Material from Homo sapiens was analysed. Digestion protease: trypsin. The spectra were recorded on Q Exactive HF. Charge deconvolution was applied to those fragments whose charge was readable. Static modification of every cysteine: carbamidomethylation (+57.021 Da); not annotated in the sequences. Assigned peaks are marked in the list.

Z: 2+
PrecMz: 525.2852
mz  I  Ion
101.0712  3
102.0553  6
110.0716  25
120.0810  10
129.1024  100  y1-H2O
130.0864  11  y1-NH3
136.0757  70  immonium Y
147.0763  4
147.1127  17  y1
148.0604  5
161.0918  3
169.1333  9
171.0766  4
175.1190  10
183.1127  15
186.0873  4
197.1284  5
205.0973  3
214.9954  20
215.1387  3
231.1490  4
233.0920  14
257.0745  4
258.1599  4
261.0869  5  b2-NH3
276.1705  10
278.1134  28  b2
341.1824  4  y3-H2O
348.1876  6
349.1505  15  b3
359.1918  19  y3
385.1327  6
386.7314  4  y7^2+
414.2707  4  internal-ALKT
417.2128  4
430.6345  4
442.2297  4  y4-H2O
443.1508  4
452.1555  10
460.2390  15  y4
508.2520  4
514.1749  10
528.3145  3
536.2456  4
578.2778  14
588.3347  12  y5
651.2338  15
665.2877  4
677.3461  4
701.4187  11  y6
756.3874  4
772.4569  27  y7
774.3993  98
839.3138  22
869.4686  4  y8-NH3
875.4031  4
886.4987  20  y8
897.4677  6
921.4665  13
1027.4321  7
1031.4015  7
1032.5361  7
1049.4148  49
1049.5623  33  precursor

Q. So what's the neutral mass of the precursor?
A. Applying (m/z − 1.00728) × 2 yields 1048.556 Da.

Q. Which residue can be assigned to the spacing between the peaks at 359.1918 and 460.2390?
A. Delta = 101.0472; match: threonine (T) (residue mass 101.0477).

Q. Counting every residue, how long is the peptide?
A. A total of 9 residues.

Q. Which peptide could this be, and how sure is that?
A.
1) YNALKTPDK [99%]

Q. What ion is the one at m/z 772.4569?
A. m/z 772.4569 = y7; the last 7 residues (ALKTPDK), charge 1+.

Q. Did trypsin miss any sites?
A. 1 missed: after K5.

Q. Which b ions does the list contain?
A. b2 and b3.